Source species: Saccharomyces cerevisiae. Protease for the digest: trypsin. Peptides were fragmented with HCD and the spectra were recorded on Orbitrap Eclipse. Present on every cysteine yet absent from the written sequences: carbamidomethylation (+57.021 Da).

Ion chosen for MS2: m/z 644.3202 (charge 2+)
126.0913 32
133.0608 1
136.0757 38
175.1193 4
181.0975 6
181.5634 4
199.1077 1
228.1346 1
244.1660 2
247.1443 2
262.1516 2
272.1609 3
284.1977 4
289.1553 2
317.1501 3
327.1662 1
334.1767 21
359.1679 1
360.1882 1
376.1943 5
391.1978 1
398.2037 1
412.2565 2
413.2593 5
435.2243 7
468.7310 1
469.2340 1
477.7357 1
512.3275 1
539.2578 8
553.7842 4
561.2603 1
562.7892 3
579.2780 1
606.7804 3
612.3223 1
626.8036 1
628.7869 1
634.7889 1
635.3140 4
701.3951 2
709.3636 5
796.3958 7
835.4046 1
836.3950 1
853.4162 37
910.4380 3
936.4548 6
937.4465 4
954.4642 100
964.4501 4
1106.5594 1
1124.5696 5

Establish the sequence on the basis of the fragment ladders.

The precursor, m/z 644.3202 with charge state 2+, has neutral mass 1286.626 Da.

From the C-terminus, the y series, with water plus one proton (19.018) as its origin:
y1 175.1193: +156.1015 = R
y2 262.1516: +87.0323 = S
y3 376.1943: +114.0427 = N
y4 539.2578: +163.0635 = Y
y ion 709.3636: +170.1058 = perhaps A + V, or G + L/I (order unknown)
y ion 796.3958: +87.0322 = S
y ion 853.4162: +57.0204 = G
y ion 954.4642: +101.0480 = T
y ion 1124.5696: +170.1054 = perhaps A + V, or G + L/I (order unknown)
Going from the last y ion to the whole peptide (MH+): 163.06 = Y

Reading from the N-terminal end, the b series starts at a proton (1.007):
b ion 334.1767: +333.1694 = a gap, left open
b ion 435.2243: +101.0476 = T
b ion 579.2780: +144.0537 = perhaps G + S (order unknown)

That gives Y<gap 170.1054>TGS<gap 170.1058>YNSR; these steps do not settle the rest.

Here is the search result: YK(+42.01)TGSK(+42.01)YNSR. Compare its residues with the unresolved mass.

170.1054 Da is K(+42.01), whose residues add up to 170.106.
170.1058 Da is K(+42.01), whose residues add up to 170.106.
Total: 1286.626 Da calculated, 1286.626 Da from the precursor.

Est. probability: 0.90
Explained peaks:
- 126.0913: imm K(ac)-NH3
- 136.0757: imm Y
- 175.1193: y1
- 244.1660: internal K(+42.01)T-CO
- 262.1516: y2
- 272.1609: internal K(+42.01)T
- 317.1501: b2-NH3
- 334.1767: b2
- 359.1679: y3-NH3
- 376.1943: y3
- 435.2243: b3
- 468.7310: y8-H2O++
- 469.2340: y8-H2O++ 13C
- 477.7357: y8++
- 539.2578: y4
- 553.7842: y9-H2O++
- 562.7892: y9++
- 579.2780: b5
- 635.3140: prec-H2O++
- 709.3636: y5
- 796.3958: y6
- 835.4046: y7-H2O
- 836.3950: y7-NH3
- 853.4162: y7
- 936.4548: y8-H2O
- 937.4465: y8-NH3
- 954.4642: y8
- 1106.5594: y9-H2O
- 1124.5696: y9